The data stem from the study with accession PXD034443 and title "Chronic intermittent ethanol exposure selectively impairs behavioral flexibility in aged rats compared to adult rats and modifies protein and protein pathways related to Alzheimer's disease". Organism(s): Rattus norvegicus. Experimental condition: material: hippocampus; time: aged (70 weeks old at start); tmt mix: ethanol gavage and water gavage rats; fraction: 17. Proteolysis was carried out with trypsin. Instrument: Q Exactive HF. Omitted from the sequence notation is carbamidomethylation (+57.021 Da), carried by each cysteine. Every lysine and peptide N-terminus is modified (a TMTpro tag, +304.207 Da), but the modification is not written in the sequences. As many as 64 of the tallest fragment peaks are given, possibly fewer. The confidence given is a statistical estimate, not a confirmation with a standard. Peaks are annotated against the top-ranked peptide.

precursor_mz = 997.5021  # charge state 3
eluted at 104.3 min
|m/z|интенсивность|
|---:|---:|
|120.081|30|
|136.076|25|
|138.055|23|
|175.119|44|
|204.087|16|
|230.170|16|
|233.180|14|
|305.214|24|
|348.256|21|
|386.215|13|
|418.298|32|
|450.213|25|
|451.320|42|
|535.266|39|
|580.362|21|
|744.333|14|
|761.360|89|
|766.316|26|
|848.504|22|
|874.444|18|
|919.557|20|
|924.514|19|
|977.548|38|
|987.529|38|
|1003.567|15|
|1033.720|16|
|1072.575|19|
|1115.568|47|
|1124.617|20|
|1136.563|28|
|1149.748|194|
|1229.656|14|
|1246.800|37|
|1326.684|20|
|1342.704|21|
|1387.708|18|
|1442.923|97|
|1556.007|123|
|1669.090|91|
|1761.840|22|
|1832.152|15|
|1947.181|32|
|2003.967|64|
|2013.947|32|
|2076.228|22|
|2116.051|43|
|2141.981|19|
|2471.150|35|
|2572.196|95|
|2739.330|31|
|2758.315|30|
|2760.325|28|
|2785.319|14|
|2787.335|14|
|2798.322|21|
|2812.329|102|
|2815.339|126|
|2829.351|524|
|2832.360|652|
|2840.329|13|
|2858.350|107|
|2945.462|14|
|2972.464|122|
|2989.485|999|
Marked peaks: none
Peptide call: no reliable match
Precursor neutral mass: 2989.484 Da